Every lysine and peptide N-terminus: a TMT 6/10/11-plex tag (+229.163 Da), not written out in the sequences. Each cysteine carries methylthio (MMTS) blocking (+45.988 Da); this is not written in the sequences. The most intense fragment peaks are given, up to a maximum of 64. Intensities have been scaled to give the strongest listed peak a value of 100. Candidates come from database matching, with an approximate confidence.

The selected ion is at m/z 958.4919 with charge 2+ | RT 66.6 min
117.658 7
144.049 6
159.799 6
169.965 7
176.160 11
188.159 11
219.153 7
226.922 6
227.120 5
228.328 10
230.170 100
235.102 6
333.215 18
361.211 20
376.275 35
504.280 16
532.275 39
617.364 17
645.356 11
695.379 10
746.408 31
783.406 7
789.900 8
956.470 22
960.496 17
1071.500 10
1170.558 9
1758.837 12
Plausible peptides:
* MGNITVDSSSGCLK: near certain
Modified residues: only the fixed ones; Chemical formula: C73[13C]8H140N18[15N]2O26S3; Monoisotopic mass: 1914.9619 Da; Precursor mass error: +3.8 ppm; Bond coverage: 8 of 13; Source protein: Family with sequence similarity 185 member A (FAM185A, G1U502); Position in protein: 252-265; Precursor neutral mass: 1914.969 Da; Order not shown by the fragments: G2-N3, G11-L13
Matched peaks: 230.170 = cleaved tag; 333.215 = a1; 361.211 = b1; 376.275 = y1; 504.280 = a3; 532.275 = b3; 617.364 = a4; 645.356 = b4; 695.379 = y4; 746.408 = b5; 956.470 = y7; 960.496 = b7; 1071.500 = y8; 1170.558 = y9

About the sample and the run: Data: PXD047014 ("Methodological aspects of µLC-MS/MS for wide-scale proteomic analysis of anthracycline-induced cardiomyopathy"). Sample source (organism): Oryctolagus cuniculus. Conditions of this sample: strain: New Zealand White; material: left ventricular myocardium; tmt channels: daunorubicin-treated and saline control, 3 animals each. Enzyme used for proteolysis: trypsin. The peptide ions were fragmented by HCD; the mass spectrometer was Q Exactive.